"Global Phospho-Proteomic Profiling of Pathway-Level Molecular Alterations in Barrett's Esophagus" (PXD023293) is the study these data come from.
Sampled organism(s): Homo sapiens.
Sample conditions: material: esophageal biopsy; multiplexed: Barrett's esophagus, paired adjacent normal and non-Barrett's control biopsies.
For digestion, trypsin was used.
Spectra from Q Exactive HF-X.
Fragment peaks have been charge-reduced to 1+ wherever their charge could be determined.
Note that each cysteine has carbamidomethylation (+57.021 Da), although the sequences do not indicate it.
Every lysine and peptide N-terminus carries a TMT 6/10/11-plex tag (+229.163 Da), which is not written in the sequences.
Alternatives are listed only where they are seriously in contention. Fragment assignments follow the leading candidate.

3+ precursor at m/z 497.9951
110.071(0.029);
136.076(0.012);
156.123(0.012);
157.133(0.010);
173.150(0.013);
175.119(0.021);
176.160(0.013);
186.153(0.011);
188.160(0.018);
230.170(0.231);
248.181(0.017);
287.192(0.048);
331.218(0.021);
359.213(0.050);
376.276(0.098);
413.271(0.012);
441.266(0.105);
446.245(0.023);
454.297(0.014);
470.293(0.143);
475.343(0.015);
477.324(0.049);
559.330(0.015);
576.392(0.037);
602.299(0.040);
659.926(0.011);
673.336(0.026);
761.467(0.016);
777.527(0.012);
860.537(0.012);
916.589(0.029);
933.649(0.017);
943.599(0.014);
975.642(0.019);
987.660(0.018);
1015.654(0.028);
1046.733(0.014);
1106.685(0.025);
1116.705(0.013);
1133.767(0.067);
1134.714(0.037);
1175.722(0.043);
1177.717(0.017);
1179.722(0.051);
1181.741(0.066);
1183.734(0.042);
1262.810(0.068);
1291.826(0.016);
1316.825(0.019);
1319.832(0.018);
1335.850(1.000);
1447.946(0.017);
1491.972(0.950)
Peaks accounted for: precursor (1491.972); intact tag (230.170); y1 (376.276); y6 (1133.767); b1 (359.213); y2 (477.324); y3 (576.392); b4 (916.589); b5 (1015.654); b2 (446.245); a1 (331.218); a5 (987.660); y4 (933.649); b3 (559.330); y5 (1046.733); b6 (1116.705)
Peptide: ESLKVTK
ID confidence: strong, 90%
PTMs: only the fixed ones
Calculated mass: 1490.9641 Da
Mass error: -0.4 ppm
Intensity explained: 45%
Species: Homo sapiens
Neutral mass: 1490.963 Da